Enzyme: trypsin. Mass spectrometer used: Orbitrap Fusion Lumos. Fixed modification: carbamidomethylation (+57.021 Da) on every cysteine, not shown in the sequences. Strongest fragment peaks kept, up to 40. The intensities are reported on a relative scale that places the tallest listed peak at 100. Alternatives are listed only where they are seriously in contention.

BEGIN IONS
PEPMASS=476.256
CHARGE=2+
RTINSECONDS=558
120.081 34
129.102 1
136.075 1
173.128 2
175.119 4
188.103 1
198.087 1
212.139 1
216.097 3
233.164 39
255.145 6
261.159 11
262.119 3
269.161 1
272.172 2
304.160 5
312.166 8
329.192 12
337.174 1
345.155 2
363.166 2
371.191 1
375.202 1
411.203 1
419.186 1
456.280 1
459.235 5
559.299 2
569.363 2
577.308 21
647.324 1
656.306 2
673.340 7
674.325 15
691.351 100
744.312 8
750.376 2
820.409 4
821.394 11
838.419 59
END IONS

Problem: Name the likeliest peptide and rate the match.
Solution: IFNTFGPR [99%]

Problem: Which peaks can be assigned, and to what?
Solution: 175.119 y1 | 272.172 y2 | 329.192 y3 | 577.308 y5 | 691.351 y6 | 838.419 y7 | 261.159 b2 | 375.202 b3 | 255.145 y2-NH3 | 312.166 y3-NH3 | 459.235 y4-NH3 | 559.299 y5-H2O | 673.340 y6-H2O | 674.325 y6-NH3 | 337.174 y6-H2O++ | 820.409 y7-H2O | 821.394 y7-NH3 | 411.203 y7-NH3++ | 233.164 a2 | 188.103 int(NT-CO) | 198.087 int(NT-H2O) | 216.097 int(NT) | 262.119 int(FN) | 345.155 int(FNT-H2O) | 363.166 int(FNT) | 120.081 immonium F

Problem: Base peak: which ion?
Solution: Assignment for m/z 691.351: y6, i.e. the last 6 residues (NTFGPR), charge 1+.

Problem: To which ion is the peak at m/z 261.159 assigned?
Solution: mz=261.159; ion=b2; description=the first 2 residues (IF), charge 1+

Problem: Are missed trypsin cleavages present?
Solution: No site was missed.

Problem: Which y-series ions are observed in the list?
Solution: y1, y2, y3, y5, y6 and y7.